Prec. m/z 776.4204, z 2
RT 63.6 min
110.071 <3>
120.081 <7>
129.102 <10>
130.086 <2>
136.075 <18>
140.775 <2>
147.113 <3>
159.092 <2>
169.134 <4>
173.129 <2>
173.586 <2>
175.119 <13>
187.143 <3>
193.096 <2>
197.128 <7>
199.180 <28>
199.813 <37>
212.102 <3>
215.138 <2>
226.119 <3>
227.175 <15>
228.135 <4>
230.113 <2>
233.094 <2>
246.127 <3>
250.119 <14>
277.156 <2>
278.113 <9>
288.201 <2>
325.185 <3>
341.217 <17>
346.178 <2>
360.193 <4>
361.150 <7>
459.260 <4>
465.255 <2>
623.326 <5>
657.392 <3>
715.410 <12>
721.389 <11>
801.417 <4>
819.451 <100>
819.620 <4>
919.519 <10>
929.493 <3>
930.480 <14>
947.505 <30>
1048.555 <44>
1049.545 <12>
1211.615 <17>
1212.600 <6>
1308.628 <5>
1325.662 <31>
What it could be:
1. LINYTQPVYVWR, confident
PTMs: none; Elemental formula: C75H110N18O18; Calculated monoisotopic mass: 1550.8245 Da; Error: +1.1 ppm; Explained intensity: 71%; Bonds covered: 7 of 11; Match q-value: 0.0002; From protein: Lysophosphatidylcholine acyltransferase isoform X1 (LOC550970, A0A7M7LPB1); Residues: 165-176; Organism: Apis mellifera; Stretches of unproven order: P7-V8, Y9-W11
Ion assignments: 819.451 (y(6)), 1048.555 (y(8)), 1325.662 (y(10)), 947.505 (y(7)), 199.180 (a(2)), 136.075 (immonium Y), 1211.615 (y(9)), 341.217 (b(3)), 227.175 (b(2)), 930.480 (y(7)-NH3), 250.119 (internal NY-CO), 175.119 (y(1)), 278.113 (internal NY), 197.128 (internal PV), 1308.628 (y(10)-NH3), 623.326 (y(4)), 228.135 (internal IN), 360.193 (internal PVY), 459.260 (internal PVYV), 169.134 (internal PV-CO), 226.119 (internal QP), 325.185 (internal QPV), 212.102 (internal TQ-H2O), 159.092 (immonium W), 230.113 (internal TQ)

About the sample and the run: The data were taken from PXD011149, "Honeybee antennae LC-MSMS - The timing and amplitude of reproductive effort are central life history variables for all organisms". Material from Apis mellifera was analysed. The digest was prepared with trypsin. Data acquired on Q Exactive.